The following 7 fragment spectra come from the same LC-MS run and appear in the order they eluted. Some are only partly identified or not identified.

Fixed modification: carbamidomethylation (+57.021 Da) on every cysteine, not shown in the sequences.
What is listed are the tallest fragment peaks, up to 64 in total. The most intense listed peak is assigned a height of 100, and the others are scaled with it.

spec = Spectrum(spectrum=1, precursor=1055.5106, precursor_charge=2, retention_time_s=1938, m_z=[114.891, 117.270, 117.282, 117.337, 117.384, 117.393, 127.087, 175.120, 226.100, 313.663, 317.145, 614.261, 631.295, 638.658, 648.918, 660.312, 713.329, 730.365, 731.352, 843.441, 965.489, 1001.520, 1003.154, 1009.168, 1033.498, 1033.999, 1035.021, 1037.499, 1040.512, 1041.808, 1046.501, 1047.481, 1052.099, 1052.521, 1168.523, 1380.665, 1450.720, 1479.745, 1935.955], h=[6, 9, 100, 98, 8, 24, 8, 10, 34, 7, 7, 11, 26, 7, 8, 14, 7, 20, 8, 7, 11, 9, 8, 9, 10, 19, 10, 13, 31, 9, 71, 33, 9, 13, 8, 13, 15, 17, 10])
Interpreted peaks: prec-H2O++ (1046.50); y9 (631.30); y10 (730.37); b17 (1479.75); y18 (1450.72); b8 (660.31); b16 (1380.67); y9-NH3 (614.26); y1 (175.12); y13 (1001.52); b17-H2O++ (731.35); y11 (843.44); y10-NH3 (713.33)
What it could be: {"ASSGGGSRGFTSGSAIVGGGGGGGGR": "toss-up, 60%", "none of these": "toss-up, 40%"}

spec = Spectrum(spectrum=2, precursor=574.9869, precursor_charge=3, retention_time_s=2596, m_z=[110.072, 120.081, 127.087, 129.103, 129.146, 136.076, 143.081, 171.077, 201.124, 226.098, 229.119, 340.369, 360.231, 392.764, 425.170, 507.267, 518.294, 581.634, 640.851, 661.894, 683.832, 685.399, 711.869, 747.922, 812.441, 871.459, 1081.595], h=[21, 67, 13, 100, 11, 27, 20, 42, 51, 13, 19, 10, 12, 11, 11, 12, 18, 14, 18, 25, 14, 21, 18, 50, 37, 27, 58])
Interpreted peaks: y1-H2O (129.10); y10 (1081.60); a2 (201.12); y14++ (747.92); y15++ (812.44); y12++ (661.89); y6 (685.40); b2 (229.12)
What it could be: {"VEGDLKGPEIDIRGPK": "very likely, 90%"}

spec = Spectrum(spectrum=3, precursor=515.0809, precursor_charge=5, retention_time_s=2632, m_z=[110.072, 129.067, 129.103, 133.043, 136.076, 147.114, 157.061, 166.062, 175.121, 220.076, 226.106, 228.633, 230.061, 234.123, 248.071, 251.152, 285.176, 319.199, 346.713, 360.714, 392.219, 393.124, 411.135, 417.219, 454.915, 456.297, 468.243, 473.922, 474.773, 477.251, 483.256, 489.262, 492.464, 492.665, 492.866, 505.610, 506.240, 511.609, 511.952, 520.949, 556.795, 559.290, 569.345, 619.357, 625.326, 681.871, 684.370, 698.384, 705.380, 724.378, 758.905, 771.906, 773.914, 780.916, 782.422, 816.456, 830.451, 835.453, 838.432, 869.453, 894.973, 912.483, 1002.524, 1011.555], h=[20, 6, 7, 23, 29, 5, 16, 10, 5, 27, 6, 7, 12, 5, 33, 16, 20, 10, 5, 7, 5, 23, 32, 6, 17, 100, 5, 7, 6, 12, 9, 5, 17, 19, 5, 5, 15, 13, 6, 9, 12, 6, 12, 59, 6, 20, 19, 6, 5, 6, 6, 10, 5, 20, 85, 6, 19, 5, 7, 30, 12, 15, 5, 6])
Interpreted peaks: b12++ (681.87); b14++ (780.92); y5++ (285.18); immonium H (110.07); y6 (684.37); b15++ (830.45); y22^5 isotope (492.67); b12+++ (454.92); y22^5 (492.46); b2 (251.15); y8 (912.48); y10++ (556.80); b16++ (894.97); y5 (569.35); y3 (319.20); b14-H2O++ (771.91); b14+++ (520.95); y1-H2O (129.10); y4++ (228.63); b6++ (360.71); b8++ (474.77); y9 (1011.56); y1 (147.11); y7++ (392.22); y22^5 2nd isotope (492.87)
What it could be: {"IHAREILDSRGNPTVEVDLHTAK": "near certain, 99%"}

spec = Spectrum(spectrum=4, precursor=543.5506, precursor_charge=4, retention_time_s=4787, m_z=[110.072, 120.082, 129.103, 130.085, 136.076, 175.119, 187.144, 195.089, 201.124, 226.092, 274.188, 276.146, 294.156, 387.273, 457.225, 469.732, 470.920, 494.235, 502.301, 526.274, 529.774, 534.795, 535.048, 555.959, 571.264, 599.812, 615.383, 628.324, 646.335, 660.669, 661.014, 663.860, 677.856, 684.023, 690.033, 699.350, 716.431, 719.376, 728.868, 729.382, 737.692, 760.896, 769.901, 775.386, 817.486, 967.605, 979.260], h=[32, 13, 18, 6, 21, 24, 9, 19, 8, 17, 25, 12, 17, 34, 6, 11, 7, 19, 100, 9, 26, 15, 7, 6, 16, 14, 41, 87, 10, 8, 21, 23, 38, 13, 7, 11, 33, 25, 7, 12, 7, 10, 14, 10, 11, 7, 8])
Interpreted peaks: y4 (502.30); b11++ (628.32); y5 (615.38); b12++ (677.86); y3 (387.27); y6 (716.43); immonium H (110.07); b13-H2O++ (719.38); y2 (274.19); y1 (175.12); immonium Y (136.08); b2 (195.09); b3 (294.16); b5 (571.26); b14-H2O++ (769.90); b10++ (599.81); immonium F (120.08); b3-H2O (276.15); y7 (817.49); b8++ (469.73); b9++ (526.27); internal VT (201.12); b4 (457.23)
What it could be: {"HGVYNPNRIFGVTTLDIVR": "near certain, 99%"}

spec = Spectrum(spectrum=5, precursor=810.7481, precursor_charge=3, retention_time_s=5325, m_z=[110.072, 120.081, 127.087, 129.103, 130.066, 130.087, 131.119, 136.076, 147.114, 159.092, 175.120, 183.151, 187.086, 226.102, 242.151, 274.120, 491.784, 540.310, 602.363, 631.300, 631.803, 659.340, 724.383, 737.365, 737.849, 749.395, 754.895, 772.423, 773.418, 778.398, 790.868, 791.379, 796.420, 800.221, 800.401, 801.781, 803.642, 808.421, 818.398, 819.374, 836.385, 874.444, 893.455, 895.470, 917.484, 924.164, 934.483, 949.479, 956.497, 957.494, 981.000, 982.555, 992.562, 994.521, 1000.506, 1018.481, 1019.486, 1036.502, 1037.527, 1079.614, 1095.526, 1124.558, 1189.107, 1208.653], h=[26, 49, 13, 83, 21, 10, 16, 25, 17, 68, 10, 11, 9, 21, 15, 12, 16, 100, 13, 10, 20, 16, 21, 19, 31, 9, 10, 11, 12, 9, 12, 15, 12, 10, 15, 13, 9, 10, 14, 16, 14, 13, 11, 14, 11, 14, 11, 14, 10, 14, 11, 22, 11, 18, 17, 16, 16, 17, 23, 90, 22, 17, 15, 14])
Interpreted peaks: y11++ (540.31); y11 (1079.61); y1-H2O (129.10); immonium W (159.09); immonium F (120.08); y10 (982.56); b10 (1036.50); y1 (147.11); y10++ (491.78); b10-H2O isotope (1019.49); y7 (659.34); b10-H2O (1018.48); b8 (836.39); y12 (1208.65); y8 (772.42); y1-NH3 (130.09)
What it could be: {"EASKDSAFISWEPPIIDGGSPVK": "very likely, 90%"}

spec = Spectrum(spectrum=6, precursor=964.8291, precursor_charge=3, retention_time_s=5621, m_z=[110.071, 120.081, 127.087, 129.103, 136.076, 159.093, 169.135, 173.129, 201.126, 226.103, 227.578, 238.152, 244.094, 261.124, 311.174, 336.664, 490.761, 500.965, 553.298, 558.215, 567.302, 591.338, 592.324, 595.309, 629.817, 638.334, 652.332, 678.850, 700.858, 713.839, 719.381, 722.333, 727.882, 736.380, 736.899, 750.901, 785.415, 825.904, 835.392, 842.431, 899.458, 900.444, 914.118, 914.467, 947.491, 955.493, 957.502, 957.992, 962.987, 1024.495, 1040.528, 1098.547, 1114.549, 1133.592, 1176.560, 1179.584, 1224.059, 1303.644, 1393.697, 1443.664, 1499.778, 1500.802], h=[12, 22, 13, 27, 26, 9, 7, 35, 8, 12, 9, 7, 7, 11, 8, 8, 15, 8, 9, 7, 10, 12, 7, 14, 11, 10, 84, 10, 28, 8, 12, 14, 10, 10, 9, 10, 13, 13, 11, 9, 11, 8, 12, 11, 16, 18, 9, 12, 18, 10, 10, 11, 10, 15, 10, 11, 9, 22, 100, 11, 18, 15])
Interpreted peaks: y11 (1393.70); b12++ (652.33); internal IS-CO (173.13); b13++ (700.86); immonium Y (136.08); b12 (1303.64); immonium F (120.08); b14 (1499.78); y8 (947.49); y9 (1133.59); b11++ (595.31); b7 (785.42); immonium H (110.07); y6 (719.38); internal PY (261.12); y9++ (567.30); immonium W (159.09); b6++ (336.66); internal NPV (311.17); internal IS (201.13)
What it could be: {"RASYHGISLFGNPVPYWEVQPATFR": "very likely, 90%"}

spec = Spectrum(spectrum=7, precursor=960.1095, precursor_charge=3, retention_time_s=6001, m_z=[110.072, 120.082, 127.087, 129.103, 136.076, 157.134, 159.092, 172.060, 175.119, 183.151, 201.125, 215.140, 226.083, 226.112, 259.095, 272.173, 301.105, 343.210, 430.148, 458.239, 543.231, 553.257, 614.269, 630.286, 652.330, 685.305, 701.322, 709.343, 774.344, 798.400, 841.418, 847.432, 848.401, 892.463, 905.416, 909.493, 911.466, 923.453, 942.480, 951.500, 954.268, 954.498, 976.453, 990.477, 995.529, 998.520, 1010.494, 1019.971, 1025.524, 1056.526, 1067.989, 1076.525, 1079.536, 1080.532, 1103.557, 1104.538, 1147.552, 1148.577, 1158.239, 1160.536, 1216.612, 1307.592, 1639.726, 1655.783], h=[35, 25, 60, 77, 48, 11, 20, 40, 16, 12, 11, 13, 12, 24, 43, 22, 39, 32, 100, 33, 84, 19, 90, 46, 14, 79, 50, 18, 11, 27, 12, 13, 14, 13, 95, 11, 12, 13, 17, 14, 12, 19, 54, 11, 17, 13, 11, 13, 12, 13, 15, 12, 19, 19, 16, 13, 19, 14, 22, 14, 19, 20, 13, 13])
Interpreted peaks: y9 (905.42); y10 (976.45); y7 (701.32); y6 (630.29); y4 (458.24); y3 (343.21); immonium F (120.08); y2 (272.17); y1 (175.12); y8 (848.40); y11 (1104.54)
What it could be: {"[Acetyl]-ADEEIAALVVDNGSGMCKAGFAGDDAPR": "very likely, 90%"}

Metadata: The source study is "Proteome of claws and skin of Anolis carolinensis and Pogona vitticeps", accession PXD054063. Organisms in this study: Anolis carolinensis and Pogona vitticeps. Tissue lysed in urea/thiourea/CHAPSO/DTT at 70 °C, homogenized, reduced, alkylated, SP3 bead cleanup, trypsin/LysC digestion, SPE; nano-LC Ultimate 3000 with Orbitrap Exploris 480 and FAIMS. Experimental condition: material: back skin. Digestion enzyme: trypsin. Data were collected with HCD fragmentation on Orbitrap Exploris 480.